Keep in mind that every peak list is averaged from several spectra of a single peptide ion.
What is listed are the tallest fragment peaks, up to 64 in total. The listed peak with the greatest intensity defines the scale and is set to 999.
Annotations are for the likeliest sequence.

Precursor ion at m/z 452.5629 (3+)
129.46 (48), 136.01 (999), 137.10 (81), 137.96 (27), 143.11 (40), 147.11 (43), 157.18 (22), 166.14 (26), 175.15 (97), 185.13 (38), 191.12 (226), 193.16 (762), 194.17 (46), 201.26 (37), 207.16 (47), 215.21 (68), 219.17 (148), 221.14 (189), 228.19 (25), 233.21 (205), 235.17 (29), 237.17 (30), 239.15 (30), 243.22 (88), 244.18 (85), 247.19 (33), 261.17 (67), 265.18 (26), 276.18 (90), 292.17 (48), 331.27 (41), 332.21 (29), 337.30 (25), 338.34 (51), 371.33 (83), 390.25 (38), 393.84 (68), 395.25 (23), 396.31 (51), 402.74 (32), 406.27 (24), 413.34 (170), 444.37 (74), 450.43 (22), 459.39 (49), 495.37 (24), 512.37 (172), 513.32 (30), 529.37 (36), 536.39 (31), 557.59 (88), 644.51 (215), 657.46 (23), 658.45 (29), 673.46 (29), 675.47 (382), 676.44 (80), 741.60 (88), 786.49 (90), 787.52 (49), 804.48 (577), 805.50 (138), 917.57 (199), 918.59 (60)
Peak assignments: 175.15 y1, 276.18 y2, 413.34 y3, 207.16 y3++, 512.37 y4, 675.47 y5, 338.34 y5++, 804.48 y6, 402.74 y6++, 917.57 y7, 459.39 y7++, 221.14 b2, 292.17 b3, 157.18 y1-H2O, 395.25 y3-H2O, 396.31 y3-NH3, 495.37 y4-NH3, 657.46 y5-H2O, 658.45 y5-NH3, 786.49 y6-H2O, 193.16 a2, 136.01 immonium Y, 513.32 y4 M+1, 676.44 y5 M+1, 787.52 y6-H2O M+1, 805.50 y6 M+1, 918.59 y7 M+1
Possible identities:
- GYAFIEYVHTR, probability 0.99
Formula: C64H90N16O17; Intensity explained: 66%; Order not shown by the fragments: G1-Y2

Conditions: Organism(s): Zea mays. Fragmentation | HCD. Fragments were measured at unit resolution, so match them within 0.5 m/z.